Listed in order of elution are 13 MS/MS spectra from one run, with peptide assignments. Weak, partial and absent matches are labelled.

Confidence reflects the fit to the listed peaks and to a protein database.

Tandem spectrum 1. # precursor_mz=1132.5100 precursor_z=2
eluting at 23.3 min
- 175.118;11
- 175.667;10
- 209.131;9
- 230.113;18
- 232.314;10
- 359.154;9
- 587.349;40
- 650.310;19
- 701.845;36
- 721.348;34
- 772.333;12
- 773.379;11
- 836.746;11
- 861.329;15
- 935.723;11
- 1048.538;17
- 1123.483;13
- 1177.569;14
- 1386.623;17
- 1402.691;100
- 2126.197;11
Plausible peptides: {"TQESGDQDPQEAQKASSATER isolated at M+1": 0.90}
Molecular formula: C88H143N29O41
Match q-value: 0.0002
Organism: Homo sapiens
Labelled peaks:
- 175.118: y(1)
- 230.113: b(2)
- 359.154: b(3)
- 650.310: y(6)
- 701.845: y(13)++
- 721.348: y(7)
- 861.329: b(8)
- 1048.538: y(10)
- 1123.483: prec-NH3++
- 1177.569: y(11)
- 1402.691: y(13)

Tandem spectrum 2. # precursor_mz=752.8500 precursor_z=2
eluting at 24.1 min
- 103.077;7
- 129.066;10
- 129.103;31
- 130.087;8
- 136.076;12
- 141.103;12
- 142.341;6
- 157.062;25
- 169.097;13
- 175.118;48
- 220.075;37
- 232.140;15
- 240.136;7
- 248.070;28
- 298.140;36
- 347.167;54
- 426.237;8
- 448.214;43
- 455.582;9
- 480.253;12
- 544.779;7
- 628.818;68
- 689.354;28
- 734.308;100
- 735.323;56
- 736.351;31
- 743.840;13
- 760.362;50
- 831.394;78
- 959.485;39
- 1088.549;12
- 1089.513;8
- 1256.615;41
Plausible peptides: {"C[Carbamidomethyl]SPAEKAGLQDGDR isolated at M+1": 0.99}
Molecular formula: C59H98N20O24S
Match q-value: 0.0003
Organism: Homo sapiens
Labelled peaks:
- 129.066: int AG
- 141.103: int PA-CO
- 169.097: int PA
- 175.118: y(1)
- 220.075: a(2)
- 248.070: b(2)
- 298.140: int PAE
- 347.167: y(3)
- 426.237: int PAEK
- 480.253: y(9)++
- 544.779: y(10)++
- 628.818: y(12)++
- 743.840: prec-NH3++
- 760.362: y(7)
- 831.394: y(8)
- 959.485: y(9)
- 1088.549: y(10)
- 1256.615: y(12)

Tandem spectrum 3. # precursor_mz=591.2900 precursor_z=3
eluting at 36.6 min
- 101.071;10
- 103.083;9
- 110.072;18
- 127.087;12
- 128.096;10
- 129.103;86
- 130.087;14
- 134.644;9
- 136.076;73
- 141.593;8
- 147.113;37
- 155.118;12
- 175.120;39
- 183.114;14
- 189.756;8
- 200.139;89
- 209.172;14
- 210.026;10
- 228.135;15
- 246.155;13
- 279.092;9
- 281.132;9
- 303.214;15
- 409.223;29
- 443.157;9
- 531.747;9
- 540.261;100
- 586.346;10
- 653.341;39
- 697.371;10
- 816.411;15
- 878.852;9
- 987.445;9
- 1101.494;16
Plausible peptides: {"NLGQKENGNYIMYAR isolated at M+1": 0.60, "NLGQKEN[Deamidated]GNYIMYAR": 0.30, "NLGQKENGN[Deamidated]YIMYAR": 0.05}
Organism: Homo sapiens
Labelled peaks, taking the likeliest candidate:
- 101.071: immonium Q
- 136.076: immonium Y
- 175.120: y(1)
- 200.139: a(2)
- 228.135: b(2)
- 246.155: y(2)
- 409.223: y(3)
- 540.261: y(4)
- 653.341: y(5)
- 816.411: y(6)
- 1101.494: y(9)

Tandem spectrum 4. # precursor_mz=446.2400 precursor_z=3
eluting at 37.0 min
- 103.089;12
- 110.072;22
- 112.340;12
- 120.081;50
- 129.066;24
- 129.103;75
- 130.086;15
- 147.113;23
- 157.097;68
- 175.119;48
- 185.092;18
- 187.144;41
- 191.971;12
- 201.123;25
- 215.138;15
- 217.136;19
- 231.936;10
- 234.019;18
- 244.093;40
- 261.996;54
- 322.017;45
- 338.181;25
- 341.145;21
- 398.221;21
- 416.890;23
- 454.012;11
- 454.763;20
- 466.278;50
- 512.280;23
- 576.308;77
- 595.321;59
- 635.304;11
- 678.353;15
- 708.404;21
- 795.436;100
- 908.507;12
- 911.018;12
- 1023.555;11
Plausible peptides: {"SPGADLSLEKYR isolated at M+1": 0.99}
Molecular formula: C58H94N16O20
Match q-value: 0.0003
Organism: Homo sapiens
Labelled peaks:
- 129.066: int GA
- 157.097: a(2)
- 175.119: y(1)
- 185.092: b(2)
- 201.123: int LS
- 244.093: int GAD
- 338.181: y(2)
- 341.145: int PGAD
- 398.221: y(6)++
- 416.890: y(11)+++
- 454.763: y(7)++
- 466.278: y(3)
- 512.280: y(8)++
- 576.308: y(10)++
- 595.321: y(4)
- 708.404: y(5)
- 795.436: y(6)
- 1023.555: y(8)

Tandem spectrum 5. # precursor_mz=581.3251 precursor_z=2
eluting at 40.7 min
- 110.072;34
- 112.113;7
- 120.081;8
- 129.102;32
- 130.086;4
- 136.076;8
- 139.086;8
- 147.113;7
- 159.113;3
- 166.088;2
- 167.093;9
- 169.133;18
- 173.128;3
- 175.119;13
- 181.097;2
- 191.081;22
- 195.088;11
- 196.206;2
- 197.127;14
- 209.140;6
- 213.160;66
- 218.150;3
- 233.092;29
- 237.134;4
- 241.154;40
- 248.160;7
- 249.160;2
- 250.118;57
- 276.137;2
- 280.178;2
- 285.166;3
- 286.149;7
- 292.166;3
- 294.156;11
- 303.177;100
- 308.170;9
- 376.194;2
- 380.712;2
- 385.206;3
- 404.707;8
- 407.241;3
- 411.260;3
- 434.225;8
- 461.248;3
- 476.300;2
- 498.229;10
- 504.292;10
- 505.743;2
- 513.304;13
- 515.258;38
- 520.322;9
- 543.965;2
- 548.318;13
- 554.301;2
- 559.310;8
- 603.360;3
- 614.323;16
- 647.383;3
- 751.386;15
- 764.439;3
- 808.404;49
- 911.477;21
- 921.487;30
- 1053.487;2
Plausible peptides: {"[Delta:H(2)C(2)]-TLIGHVPDQR": 0.85}
Precursor error: +4.7 ppm
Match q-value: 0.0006
Organism: Homo sapiens
Labelled peaks:
- 110.072: immonium H
- 167.093: int GH-CO
- 169.133: int VP-CO
- 175.119: y(1)
- 195.088: int GH
- 197.127: int VP
- 209.140: int HV-CO
- 213.160: a(2)
- 237.134: int HV
- 241.154: b(2)
- 285.166: y(2)-H2O
- 286.149: y(2)-NH3
- 294.156: int GHV
- 303.177: y(2)
- 308.170: int IGH
- 376.194: y(6)++
- 404.707: y(7)++
- 407.241: int IGHV
- 411.260: b(4)
- 461.248: y(8)++
- 498.229: y(4)-NH3
- 515.258: y(4)
- 520.322: a(5)
- 548.318: b(5)
- 614.323: y(5)
- 647.383: b(6)
- 751.386: y(6)
- 808.404: y(7)
- 921.487: y(8)

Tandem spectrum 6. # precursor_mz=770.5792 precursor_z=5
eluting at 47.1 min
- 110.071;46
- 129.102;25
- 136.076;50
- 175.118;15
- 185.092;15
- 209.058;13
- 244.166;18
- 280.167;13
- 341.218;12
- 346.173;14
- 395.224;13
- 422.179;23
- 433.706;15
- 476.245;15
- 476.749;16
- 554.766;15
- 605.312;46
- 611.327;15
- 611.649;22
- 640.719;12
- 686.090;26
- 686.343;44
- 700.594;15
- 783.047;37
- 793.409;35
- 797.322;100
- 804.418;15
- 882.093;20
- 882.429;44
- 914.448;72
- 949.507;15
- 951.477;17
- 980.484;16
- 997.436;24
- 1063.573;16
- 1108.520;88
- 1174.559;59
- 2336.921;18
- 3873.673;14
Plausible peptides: {"TSDRPPDPLEPPSLPAERPGPPTPAAAHSIPYN[Deamidated]SC[Carbamidomethyl]R": 0.85}
Molecular formula: C167H258N48O55S
Precursor error: +0.2 ppm
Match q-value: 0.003
Organism: Homo sapiens
Labelled peaks:
- 110.071: immonium H
- 136.076: immonium Y
- 175.118: y(1)
- 185.092: int PS
- 395.224: int PPSL
- 422.179: y(3)
- 433.706: b(8)++
- 554.766: b(10)++
- 783.047: y(22)+++
- 797.322: y(6)
- 882.093: y(25)+++
- 882.429: y(25)+++ isotope
- 914.448: y(26)+++
- 951.477: b(28)+++
- 980.484: b(29)+++
- 997.436: y(8)
- 1108.520: b(10)

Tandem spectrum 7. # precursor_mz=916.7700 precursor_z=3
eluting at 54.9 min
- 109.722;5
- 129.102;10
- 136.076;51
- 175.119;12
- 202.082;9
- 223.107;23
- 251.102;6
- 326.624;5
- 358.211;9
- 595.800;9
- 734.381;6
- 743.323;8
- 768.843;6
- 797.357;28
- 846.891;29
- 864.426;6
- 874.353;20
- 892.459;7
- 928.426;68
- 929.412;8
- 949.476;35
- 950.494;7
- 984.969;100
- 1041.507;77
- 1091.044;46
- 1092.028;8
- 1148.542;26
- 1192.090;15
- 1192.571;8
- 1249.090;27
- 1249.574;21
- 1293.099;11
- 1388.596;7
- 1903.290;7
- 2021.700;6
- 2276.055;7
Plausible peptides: {"YSNSDVIIYVGC[Carbamidomethyl]GERGNEMSEVLR isolated at M+1": 0.85, "YSN[Deamidated]SDVIIYVGC[Carbamidomethyl]GERGNEMSEVLR": 0.10}
Molecular formula: C115H183N33O41S2
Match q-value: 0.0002
Organism: Homo sapiens
Labelled peaks, taking the likeliest candidate:
- 136.076: immonium Y
- 175.119: y(1)
- 202.082: int SN
- 223.107: a(2)
- 251.102: b(2)
- 595.800: y(10)++
- 734.381: y(6)
- 768.843: y(13)++
- 797.357: y(14)++
- 846.891: y(15)++
- 928.426: y(16)++
- 984.969: y(17)++
- 1041.507: y(18)++
- 1091.044: y(19)++
- 1148.542: y(20)++
- 1192.090: y(21)++
- 1249.090: y(22)++

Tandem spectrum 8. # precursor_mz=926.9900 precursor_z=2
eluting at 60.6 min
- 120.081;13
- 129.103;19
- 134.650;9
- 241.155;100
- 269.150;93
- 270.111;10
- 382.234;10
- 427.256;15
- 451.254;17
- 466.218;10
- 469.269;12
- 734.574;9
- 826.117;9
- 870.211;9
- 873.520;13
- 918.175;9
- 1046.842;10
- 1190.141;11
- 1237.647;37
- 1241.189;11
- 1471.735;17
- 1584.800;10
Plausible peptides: {"[Delta:H(2)C(2)]-EIISFGSGYGGNSLLGKK": 0.40}
Labelled peaks:
- 120.081: immonium F
- 129.103: y(1)-H2O
- 241.155: a(2)
- 269.150: b(2)
- 382.234: b(3)
- 451.254: b(4)-H2O
- 469.269: b(4)
- 873.520: y(9)
- 1237.647: y(13)
- 1471.735: y(15)

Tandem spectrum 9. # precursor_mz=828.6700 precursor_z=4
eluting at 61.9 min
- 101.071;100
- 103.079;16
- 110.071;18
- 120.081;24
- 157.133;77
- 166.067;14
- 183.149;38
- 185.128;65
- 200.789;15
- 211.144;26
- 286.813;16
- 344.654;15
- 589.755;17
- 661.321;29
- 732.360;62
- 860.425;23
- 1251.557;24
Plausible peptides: {"ALQPIVSEEEWAHTKQLVDEFQASGGVGER isolated at M+1": 0.55}
Labelled peaks:
- 101.071: immonium Q
- 110.071: immonium H
- 120.081: immonium F
- 157.133: a(2)
- 183.149: int PI-CO
- 185.128: b(2)
- 211.144: int PI
- 661.321: y(7)
- 732.360: y(8)
- 860.425: y(9)
- 1251.557: y(12)

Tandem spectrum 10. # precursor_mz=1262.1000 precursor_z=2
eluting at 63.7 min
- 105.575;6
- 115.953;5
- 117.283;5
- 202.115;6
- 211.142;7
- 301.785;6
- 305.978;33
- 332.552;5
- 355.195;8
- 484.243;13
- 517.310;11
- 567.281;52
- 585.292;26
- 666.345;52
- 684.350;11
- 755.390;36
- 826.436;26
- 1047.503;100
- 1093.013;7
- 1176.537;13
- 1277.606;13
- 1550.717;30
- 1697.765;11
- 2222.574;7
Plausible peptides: {"[Delta:H(2)C(2)]-LASGETVAAFC[Carbamidomethyl]LTEPSSGSDAASIR": 0.90}
Precursor error: -4.1 ppm
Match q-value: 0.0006
Organism: Homo sapiens
Labelled peaks:
- 211.142: b(2)
- 355.195: b(4)
- 484.243: b(5)
- 517.310: y(5)
- 567.281: b(6)-H2O
- 585.292: b(6)
- 666.345: b(7)-H2O
- 684.350: b(7)
- 755.390: b(8)
- 826.436: b(9)
- 1047.503: y(11)
- 1176.537: y(12)
- 1277.606: y(13)
- 1550.717: y(15)
- 1697.765: y(16)

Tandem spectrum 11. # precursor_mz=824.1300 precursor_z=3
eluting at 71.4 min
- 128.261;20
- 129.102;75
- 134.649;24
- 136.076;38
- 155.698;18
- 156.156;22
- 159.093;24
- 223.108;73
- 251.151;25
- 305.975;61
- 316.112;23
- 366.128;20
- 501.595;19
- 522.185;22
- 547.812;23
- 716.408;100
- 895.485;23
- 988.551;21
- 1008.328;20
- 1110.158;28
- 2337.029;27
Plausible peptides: {"SYDEAILHLVVAGLGSKPLISMR isolated at M+1": 0.60}
Labelled peaks:
- 136.076: immonium Y
- 223.108: a(2)
- 316.112: int DEA
- 366.128: b(3)
- 716.408: y(6)
- 988.551: y(9)

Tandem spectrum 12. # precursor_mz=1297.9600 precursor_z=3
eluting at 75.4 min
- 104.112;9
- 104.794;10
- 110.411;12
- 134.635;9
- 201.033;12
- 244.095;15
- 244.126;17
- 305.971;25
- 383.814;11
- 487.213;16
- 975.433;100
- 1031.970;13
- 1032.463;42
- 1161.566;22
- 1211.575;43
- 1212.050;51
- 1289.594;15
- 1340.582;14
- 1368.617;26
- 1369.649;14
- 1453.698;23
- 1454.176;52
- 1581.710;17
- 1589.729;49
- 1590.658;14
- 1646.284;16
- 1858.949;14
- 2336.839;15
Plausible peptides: {"DQTAALLNSAGLGAADLFVLPANC[Carbamidomethyl]GSSDGC[Carbamidomethyl]EELERLR isolated at M+1": 0.90}
Molecular formula: C162H264N48O59S2
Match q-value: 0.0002
Organism: Homo sapiens
Labelled peaks:
- 244.095: b(2)
- 244.126: int TAA
- 487.213: b(5)
- 975.433: y(17)++
- 1031.970: y(18)++
- 1032.463: y(18)++ isotope
- 1161.566: y(9)
- 1211.575: y(21)++
- 1368.617: y(25)++
- 1453.698: y(27)++
- 1589.729: y(30)++
- 1646.284: y(31)++

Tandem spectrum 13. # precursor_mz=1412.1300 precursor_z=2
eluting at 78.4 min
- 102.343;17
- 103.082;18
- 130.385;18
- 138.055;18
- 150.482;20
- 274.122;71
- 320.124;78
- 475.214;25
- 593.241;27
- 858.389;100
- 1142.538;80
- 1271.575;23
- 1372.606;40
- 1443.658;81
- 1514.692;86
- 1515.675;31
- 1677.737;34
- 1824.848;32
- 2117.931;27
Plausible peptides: {"FGDIC[Carbamidomethyl]IYEFYAATEGNIGFMNYAR isolated at M+1": 0.90}
Molecular formula: C129H180N30O38S2
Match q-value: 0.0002
Organism: Homo sapiens
Labelled peaks:
- 274.122: int IC[Carbamidomethyl]
- 320.124: b(3)
- 593.241: b(5)
- 858.389: y(7)
- 1142.538: y(10)
- 1271.575: y(11)
- 1372.606: y(12)
- 1443.658: y(13)
- 1514.692: y(14)
- 1677.737: y(15)
- 1824.848: y(16)

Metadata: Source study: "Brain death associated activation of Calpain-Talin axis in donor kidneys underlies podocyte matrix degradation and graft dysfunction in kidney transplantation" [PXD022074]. Sample source (organism): Homo sapiens. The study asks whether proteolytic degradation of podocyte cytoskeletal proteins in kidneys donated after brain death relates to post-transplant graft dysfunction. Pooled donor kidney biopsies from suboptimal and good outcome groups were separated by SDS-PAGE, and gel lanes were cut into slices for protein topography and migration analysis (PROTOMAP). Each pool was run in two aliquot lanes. Sample conditions: run type: fraction series; material: kidney cortex biopsy, pooled; fraction: gel slice 11. Digestion of the proteins employed trypsin. These spectra were measured on Q Exactive HF.